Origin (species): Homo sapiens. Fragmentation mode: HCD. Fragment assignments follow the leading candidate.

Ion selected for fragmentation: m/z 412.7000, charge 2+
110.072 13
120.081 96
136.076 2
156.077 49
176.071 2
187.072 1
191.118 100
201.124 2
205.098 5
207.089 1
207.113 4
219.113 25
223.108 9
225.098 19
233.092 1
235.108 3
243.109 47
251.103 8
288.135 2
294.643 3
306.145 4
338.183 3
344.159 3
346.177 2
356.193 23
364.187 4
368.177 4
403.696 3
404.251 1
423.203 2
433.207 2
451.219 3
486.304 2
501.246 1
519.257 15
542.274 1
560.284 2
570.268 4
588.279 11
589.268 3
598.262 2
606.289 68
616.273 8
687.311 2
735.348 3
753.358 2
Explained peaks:
156.08	y1
243.11	y2
356.19	y3
519.26	y4
606.29	y5
753.36	y6
219.11	b2
306.15	b3
225.10	y2-H2O
338.18	y3-H2O
501.25	y4-H2O
588.28	y5-H2O
294.64	y5-H2O^2+
735.35	y6-H2O
368.18	y6-H2O^2+
288.14	b3-H2O
191.12	a2
403.70	precursor-H2O^2+
201.12	int(LS)
207.11	int(FS-CO)
223.11	int(SY-CO)
233.09	int(SY-H2O)
235.11	int(FS)
251.10	int(SY)
346.18	int(SYL-H2O)
364.19	int(SYL)
451.22	int(SYLS)
110.07	Imm-H
120.08	Imm-F
136.08	Imm-Y
Top candidate: AFSYLSH - 99%
Modified residues: none
Molecular formula: C39H53N9O11
Mass error: -1.2 ppm
Intensity explained: 93%
Bond coverage: 6 of 6
Species: Homo sapiens
Measured neutral mass: 823.385 Da